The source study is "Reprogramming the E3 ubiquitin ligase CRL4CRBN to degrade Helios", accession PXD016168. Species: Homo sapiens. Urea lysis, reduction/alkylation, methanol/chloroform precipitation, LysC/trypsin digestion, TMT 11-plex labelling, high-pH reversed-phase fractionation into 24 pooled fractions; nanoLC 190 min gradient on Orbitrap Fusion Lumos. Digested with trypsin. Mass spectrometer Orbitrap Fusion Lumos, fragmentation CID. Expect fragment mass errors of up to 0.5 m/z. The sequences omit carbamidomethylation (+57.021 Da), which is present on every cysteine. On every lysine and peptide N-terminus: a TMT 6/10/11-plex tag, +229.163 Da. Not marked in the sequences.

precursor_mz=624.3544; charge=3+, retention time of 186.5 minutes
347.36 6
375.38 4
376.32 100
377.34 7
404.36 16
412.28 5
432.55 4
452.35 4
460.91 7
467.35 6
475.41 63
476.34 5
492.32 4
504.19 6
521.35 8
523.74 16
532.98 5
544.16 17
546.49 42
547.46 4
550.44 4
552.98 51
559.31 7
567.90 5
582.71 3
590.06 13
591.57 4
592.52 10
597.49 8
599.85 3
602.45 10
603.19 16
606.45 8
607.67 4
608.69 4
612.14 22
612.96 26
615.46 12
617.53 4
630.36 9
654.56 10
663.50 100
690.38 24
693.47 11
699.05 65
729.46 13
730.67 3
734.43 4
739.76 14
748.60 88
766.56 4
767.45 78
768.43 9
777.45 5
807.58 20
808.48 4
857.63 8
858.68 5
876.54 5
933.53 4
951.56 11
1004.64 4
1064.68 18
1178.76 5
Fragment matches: 376.32 -> y1 +K | 475.41 -> y2 +V | 546.49 -> y3 +A | 693.47 -> y4 +M[Oxidation] | 347.36 -> y4 2+ | 807.58 -> y5 +N | 404.36 -> y5 2+ | 460.91 -> y6 2+ +L | 552.98 -> y8 2+ +PS | 521.35 -> b3 +FGS | 767.45 -> b5 +VF | 951.56 -> b7 +PS | 1064.68 -> b8 +L | 532.98 -> b8 2+ | 1178.76 -> b9 +N | 590.06 -> b9 2+ | 663.50 -> b10 2+ +M[Oxidation] | 699.05 -> b11 2+ +A | 748.60 -> b12 2+ +V | 602.45 -> b4-H2O | 933.53 -> b7-H2O | 467.35 -> b7-H2O 2+ | 654.56 -> b10-H2O 2+ | 547.46 -> y3 13C | 768.43 -> b5 13C | 808.48 -> y5 13C
Top hit: FGSVFPSLNM[Oxidation]AVK
Assignment confidence: 0.99
Modifications: oxidation on M10
Elemental formula: C81[13C]8H141N17[15N]2O22S
Theoretical neutral mass: 1870.0428 Da
Intensity explained: 71%
Backbone bonds with an ion: 8 of 12
Organism: Homo sapiens
Observed mass: 1870.041 Da
Stretches of unproven order: F1-S3, V4-F5, P6-S7